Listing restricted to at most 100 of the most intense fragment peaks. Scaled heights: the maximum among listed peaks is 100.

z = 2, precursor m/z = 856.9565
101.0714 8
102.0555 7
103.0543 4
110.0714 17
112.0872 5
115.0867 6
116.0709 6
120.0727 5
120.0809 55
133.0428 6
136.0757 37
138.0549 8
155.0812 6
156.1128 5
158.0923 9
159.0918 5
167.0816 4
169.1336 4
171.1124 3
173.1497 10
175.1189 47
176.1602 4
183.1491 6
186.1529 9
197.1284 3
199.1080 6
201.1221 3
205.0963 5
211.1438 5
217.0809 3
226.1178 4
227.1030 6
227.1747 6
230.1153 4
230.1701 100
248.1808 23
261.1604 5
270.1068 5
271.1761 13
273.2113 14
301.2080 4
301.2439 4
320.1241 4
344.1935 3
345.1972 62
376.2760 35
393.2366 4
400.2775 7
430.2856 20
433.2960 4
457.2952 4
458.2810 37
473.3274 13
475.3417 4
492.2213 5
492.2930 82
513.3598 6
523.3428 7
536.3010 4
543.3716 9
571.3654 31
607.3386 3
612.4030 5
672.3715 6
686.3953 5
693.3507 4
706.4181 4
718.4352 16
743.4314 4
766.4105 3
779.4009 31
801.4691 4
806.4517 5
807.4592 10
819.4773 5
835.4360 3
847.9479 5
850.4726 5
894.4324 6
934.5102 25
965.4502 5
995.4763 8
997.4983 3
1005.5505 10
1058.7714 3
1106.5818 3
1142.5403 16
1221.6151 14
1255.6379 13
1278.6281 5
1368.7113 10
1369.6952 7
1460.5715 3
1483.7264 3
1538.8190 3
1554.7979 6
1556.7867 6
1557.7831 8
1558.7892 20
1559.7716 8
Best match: (+229.16)-DLLFTDATDGFLR [99%]
Mods: a TMT 6/10/11-plex tag on the N-terminus | Chemical formula: C75[13C]4H122N17[15N]O24 | Calculated mass: 1711.8984 Da | Precursor mass error: +0.0 ppm | Share of listed intensity explained: 59% | Backbone bonds with an ion: 11 of 12 | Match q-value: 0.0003 | Observed mass: 1711.898 Da | Order not shown by the fragments: F11-L12
Fragment annotation: 230.1701 intact tag | 492.2930 y4 | 345.1972 b1 | 120.0809 immonium F | 175.1189 y1 | 458.2810 b2 | 779.4009 y7 | 571.3654 b3 | 934.5102 b6 | 430.2856 a2 | 1142.5403 y10 | 718.4352 b4 | 1221.6151 b9 | 271.1761 y2-NH3 | 1255.6379 y11 | 1005.5505 b7 | 1368.7113 y12 | 543.3716 a3 | 158.0923 y1-NH3 | 995.4763 y9 | 894.4324 y8 | 227.1747 int. LL | 205.0963 int. GF | 1278.6281 b10 | 112.0872 immonium R-NH3 | 847.9479 precursor-H2O²⁺ | 819.4773 b5 | 261.1604 int. LF | 320.1241 int. DGF | 801.4691 b5-H2O | 1106.5818 b8 | 1538.8190 b12 | 217.0809 int. TD

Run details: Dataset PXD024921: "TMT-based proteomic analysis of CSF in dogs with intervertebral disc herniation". The sample material stems from Canis lupus familiaris. Sample conditions: material: cerebrospinal fluid; multiplexed groups: intervertebral disc herniation and healthy control, with pooled internal standard. Digestion: trypsin. Instrument: Q Exactive Plus.